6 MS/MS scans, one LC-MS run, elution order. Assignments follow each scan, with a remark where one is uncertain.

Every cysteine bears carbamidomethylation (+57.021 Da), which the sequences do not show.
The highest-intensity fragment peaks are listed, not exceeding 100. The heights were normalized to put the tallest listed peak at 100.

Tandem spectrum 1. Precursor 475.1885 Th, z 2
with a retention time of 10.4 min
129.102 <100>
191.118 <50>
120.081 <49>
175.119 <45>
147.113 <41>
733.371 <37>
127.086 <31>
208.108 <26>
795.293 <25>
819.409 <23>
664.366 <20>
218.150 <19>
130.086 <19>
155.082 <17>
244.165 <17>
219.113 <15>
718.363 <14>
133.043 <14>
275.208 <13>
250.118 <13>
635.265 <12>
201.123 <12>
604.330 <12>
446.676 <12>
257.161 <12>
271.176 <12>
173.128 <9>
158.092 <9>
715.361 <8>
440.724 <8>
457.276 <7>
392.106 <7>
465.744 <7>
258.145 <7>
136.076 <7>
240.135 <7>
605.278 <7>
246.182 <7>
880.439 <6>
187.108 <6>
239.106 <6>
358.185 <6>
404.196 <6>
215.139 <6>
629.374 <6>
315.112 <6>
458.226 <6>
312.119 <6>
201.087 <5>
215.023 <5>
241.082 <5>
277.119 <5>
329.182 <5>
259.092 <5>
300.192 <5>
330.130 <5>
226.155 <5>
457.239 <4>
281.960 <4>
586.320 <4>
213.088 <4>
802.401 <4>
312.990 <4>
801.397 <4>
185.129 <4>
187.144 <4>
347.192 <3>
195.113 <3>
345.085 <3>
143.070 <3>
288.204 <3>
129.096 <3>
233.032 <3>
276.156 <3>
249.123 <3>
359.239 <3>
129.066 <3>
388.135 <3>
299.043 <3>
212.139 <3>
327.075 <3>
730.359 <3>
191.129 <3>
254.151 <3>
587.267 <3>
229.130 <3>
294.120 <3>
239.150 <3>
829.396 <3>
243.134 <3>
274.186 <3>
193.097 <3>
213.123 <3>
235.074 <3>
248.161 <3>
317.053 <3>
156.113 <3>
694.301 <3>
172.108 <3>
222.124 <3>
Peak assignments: 127.086 = a2, 129.102 = y1-H2O, 130.086 = y1-NH3, 133.043 = immonium C(cam), 147.113 = y1, 155.082 = b2, 226.155 = y2-H2O, 244.165 = y2, 315.112 = b3, 404.196 = y3, 446.676 = y7++, 635.265 = y5, 795.293 = y6
Call: GPCCACPK [99%]
Modified residues: only the fixed ones
Calculated monoisotopic mass: 948.3616 Da
Protein's organism: Homo sapiens
Looks chimeric with: KTLEEEAK (2+), giving 218.150 = y2, 347.192 = y3, 605.278 = y5, 718.363 = y6, 730.359 = b6, 801.397 = b7, 819.409 = y7

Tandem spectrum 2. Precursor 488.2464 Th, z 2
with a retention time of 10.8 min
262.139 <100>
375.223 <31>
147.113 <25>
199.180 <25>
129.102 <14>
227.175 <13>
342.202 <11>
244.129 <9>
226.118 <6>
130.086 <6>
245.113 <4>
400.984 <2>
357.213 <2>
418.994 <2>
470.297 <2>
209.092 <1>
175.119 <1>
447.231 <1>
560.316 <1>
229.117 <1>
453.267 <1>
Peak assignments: -
Call: no reliable match

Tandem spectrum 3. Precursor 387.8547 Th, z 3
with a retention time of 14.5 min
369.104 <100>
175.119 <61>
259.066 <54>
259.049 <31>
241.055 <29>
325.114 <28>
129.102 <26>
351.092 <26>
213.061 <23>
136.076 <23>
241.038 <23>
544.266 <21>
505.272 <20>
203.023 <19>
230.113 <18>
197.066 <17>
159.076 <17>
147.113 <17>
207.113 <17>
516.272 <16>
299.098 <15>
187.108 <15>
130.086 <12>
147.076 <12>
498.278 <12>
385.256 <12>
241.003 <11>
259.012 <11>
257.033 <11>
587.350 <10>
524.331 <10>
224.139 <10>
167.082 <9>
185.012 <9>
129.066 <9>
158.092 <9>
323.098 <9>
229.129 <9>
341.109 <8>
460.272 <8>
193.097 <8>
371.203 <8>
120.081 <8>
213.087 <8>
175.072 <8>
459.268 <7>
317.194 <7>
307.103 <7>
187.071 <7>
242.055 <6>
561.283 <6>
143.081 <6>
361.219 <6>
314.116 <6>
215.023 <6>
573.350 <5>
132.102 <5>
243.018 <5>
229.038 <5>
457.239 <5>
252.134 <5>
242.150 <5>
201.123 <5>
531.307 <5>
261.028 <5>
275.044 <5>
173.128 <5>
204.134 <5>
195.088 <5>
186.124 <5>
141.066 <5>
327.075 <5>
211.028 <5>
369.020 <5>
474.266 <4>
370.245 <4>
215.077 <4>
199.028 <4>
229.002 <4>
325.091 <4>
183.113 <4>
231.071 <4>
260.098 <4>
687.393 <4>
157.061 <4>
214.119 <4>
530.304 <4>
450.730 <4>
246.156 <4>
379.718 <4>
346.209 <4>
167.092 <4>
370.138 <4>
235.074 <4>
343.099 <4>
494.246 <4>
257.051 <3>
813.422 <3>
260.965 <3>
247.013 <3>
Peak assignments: 147.076 = a2, 157.061 = b2-H2O, 158.092 = y1-NH3, 175.072 = b2, 175.119 = y1, 361.219 = y3, 450.730 = y8++, 494.246 = y9++, 498.278 = y4, 813.422 = y7
Call: SSSSDSIHSVR [90%]
Modified residues: none
Calculated monoisotopic mass: 1160.5422 Da
Protein's organism: Homo sapiens

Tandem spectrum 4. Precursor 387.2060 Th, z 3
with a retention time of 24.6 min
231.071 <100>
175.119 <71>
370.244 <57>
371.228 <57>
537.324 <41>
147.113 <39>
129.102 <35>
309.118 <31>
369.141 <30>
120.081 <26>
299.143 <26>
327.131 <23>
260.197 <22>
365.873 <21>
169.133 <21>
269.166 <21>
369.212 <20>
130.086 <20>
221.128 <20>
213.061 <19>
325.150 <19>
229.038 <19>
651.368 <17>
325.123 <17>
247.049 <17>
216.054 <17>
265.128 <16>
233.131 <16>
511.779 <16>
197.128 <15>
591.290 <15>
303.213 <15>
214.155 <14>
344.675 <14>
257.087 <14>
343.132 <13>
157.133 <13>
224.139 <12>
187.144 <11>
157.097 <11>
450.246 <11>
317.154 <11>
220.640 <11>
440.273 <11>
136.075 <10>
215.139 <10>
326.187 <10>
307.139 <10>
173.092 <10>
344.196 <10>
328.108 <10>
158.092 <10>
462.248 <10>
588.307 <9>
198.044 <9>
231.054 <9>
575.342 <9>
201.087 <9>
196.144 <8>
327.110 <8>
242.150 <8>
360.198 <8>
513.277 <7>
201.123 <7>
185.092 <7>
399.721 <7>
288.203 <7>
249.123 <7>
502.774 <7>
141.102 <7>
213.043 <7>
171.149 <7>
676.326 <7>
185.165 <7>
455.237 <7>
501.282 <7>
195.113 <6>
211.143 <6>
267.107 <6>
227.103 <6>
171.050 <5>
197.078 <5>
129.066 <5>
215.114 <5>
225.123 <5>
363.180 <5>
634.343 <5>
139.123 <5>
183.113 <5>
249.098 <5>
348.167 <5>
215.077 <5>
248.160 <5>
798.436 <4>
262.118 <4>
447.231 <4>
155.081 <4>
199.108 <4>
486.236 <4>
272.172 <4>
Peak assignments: 120.081 = immonium F, 158.092 = y1-NH3, 175.119 = y1, 197.128 = b2-CH4SO, 220.640 = y3++, 233.131 = a2, 269.166 = y4++, 303.213 = y2, 326.187 = y5++, 365.873 = p-CH4SO+++, 399.721 = y6++, 440.273 = y3, 450.246 = y7++, 537.324 = y4, 634.343 = y5-NH3, 651.368 = y5, 798.436 = y6
Call: M(+15.99)LTFNPHKR [99%]
Modified residues: oxidation on M1
Calculated monoisotopic mass: 1158.5968 Da

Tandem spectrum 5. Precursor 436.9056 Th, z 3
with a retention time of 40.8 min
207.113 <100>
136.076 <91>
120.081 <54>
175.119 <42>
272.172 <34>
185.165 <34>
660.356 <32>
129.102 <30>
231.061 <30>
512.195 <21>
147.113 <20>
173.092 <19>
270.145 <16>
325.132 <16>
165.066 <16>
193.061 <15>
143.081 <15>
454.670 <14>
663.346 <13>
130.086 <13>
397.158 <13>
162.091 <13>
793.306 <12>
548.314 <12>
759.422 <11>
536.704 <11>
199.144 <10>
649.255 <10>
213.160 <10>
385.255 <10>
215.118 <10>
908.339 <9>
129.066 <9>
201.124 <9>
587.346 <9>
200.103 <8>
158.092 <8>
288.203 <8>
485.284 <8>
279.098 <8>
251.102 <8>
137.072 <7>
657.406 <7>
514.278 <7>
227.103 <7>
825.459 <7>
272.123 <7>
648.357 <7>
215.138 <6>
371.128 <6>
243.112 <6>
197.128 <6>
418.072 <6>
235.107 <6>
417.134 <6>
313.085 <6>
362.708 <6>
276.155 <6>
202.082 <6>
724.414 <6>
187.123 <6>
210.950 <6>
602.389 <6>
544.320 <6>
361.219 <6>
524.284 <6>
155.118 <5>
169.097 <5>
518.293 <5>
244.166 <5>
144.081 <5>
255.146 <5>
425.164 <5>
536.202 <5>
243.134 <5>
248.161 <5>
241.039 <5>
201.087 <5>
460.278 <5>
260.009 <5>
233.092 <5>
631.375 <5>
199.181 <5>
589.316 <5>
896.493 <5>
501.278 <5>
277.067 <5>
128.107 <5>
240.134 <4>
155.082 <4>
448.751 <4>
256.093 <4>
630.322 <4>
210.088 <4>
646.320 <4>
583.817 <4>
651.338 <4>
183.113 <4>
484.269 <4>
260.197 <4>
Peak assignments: 143.081 = b2, 158.092 = y1-NH3, 175.119 = y1, 362.708 = y6++, 448.751 = y8++, 484.269 = y9++, 583.817 = y12++, 587.346 = y5, 724.414 = y6, 825.459 = y7, 896.493 = y8
Call: AAAGAAATHLEVAR [90%]
Modified residues: none
Calculated monoisotopic mass: 1307.6946 Da
Protein's organism: Homo sapiens

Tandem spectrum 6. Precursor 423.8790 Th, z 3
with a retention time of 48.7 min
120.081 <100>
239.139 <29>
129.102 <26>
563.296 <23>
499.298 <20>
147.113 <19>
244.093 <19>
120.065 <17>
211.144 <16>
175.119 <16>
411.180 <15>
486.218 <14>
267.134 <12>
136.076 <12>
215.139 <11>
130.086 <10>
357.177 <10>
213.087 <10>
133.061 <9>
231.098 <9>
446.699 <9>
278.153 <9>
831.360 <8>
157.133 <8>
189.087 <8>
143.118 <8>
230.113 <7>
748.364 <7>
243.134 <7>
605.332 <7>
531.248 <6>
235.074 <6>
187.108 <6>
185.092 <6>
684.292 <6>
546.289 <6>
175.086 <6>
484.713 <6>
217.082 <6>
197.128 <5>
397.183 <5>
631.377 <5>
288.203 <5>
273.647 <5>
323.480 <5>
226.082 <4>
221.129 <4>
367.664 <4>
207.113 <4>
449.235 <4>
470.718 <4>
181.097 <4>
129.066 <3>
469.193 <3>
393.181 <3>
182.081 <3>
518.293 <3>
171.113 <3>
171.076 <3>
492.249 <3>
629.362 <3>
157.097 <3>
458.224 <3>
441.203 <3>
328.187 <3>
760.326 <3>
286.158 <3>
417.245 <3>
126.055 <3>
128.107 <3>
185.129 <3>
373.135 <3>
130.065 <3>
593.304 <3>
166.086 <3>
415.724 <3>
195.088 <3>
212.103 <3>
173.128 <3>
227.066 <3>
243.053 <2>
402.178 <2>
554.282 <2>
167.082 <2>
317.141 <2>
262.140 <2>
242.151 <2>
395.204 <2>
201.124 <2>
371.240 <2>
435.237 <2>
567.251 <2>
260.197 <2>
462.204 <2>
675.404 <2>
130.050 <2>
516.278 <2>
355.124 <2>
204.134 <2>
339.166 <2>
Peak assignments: 129.102 = y1-H2O, 130.086 = y1-NH3, 147.113 = y1, 187.108 = y2-NH3, 195.088 = b2, 204.134 = y2, 273.647 = y6++, 339.166 = y7++, 449.235 = y5, 546.289 = y6, 593.304 = b6
Call: GHGVLEMPSGTGK [90%]
Modified residues: none
Calculated monoisotopic mass: 1268.6183 Da
Protein's organism: Homo sapiens

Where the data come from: The sample was obtained from Homo sapiens. Sample details: strain: MOLM-14; material: cells; genotype: NRAS G12C; extract: multiplexed kinase inhibitor bead enrichment. The proteins were cleaved with trypsin. Recorded with HCD fragmentation (instrument: Q Exactive HF).